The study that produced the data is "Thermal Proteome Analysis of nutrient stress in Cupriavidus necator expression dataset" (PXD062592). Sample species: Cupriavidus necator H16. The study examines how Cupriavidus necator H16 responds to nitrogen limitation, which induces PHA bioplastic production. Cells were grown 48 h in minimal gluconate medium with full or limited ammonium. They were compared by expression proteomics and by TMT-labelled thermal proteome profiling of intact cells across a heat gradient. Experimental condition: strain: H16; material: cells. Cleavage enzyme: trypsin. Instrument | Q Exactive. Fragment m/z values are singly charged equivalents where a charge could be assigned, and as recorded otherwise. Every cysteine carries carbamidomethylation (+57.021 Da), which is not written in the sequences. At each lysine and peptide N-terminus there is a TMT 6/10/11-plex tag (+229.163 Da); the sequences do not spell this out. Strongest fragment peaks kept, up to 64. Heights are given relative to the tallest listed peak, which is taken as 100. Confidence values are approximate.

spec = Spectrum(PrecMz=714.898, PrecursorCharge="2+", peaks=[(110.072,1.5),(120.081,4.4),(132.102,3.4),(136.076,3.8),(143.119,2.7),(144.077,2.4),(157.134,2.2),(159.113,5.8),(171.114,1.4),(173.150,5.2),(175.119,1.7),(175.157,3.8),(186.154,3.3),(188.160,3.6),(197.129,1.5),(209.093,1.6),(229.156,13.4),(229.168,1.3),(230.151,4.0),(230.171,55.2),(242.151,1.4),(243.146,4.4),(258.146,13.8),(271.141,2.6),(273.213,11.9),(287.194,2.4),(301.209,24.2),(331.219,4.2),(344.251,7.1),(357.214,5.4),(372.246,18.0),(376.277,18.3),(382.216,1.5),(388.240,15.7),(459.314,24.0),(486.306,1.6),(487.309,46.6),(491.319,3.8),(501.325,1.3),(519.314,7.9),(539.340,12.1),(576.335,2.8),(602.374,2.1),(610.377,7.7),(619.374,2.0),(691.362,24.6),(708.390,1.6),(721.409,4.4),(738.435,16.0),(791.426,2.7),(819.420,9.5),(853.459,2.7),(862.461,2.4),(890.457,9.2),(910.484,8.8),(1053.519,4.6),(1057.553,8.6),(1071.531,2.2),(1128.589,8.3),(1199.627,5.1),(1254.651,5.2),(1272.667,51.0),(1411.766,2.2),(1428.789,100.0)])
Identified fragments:
376.277  y1
539.340  y2
610.377  y3
738.435  y4
853.459  y5
910.484  y6
1057.553  y7
1128.589  y8
301.209  b1
372.246  b2
519.314  b3
576.335  b4
691.362  b5
819.420  b6
890.457  b7
1053.519  b8
721.409  y4-NH3
273.213  a1
344.251  a2
491.319  a3
791.426  a6
862.461  a7
1428.789  precursor
120.081  imm(F)
136.076  imm(Y)
230.171  intact tag
Peptide candidates: {"AAFGDQAYK": 0.99}
Chemical formula: C60[13C]8H103N13[15N]2O18 | Cleavages seen: 8 of 8 | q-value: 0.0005 | Taxon: Cupriavidus necator | Residues the ladder does not order: none